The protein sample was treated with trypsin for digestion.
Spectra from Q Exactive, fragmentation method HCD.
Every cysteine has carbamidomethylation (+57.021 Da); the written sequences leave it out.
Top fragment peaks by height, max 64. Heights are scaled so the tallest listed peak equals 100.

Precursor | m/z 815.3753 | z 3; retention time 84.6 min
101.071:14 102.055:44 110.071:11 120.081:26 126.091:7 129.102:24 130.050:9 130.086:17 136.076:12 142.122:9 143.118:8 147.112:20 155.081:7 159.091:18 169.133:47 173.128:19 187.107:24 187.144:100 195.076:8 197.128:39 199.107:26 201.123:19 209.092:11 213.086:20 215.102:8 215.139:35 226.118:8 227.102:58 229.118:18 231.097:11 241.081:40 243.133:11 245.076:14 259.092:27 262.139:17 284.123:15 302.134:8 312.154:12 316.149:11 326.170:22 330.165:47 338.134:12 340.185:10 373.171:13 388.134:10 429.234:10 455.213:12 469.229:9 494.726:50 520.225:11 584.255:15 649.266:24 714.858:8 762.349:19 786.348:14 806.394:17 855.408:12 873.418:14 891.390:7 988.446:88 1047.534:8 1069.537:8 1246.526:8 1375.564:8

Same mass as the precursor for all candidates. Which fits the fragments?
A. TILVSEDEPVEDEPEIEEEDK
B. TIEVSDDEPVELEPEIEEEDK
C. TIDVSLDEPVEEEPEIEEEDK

TIDVSLDEPVEEEPEIEEEDK, listed as C.

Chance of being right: 0.99
Assignments:
immonium E	102.055
y1-H2O	129.102
y1-NH3	130.086
y1	147.112
int. SL-CO	173.128
int. VS	187.107
a2	187.144
b2-H2O	197.128
int. EP-CO	199.107
int. SL	201.123
int. EP-H2O	209.092
int. DV	215.102
b2	215.139
int. EP	227.102
int. ID	229.118
int. EE-CO	231.097
int. EE-H2O	241.081
int. EI	243.133
int. DE	245.076
int. EE	259.092
y2	262.139
int. DVS-H2O	284.123
int. DVS	302.134
b3-H2O	312.154
int. SLD	316.149
int. EPV	326.170
b3	330.165
int. PEI	340.185
y3-H2O	373.171
int. EEE	388.134
b4	429.234
int. LDEP	455.213
int. EPEI	469.229
y8(2+)	494.726
y4	520.225
int. PVEEE	584.255
y5	649.266
y6	762.349
y13(2+)	786.348
b8-H2O	855.408
b8	873.418
y7	891.390
y8	988.446
b10	1069.537
y10	1246.526
y11	1375.564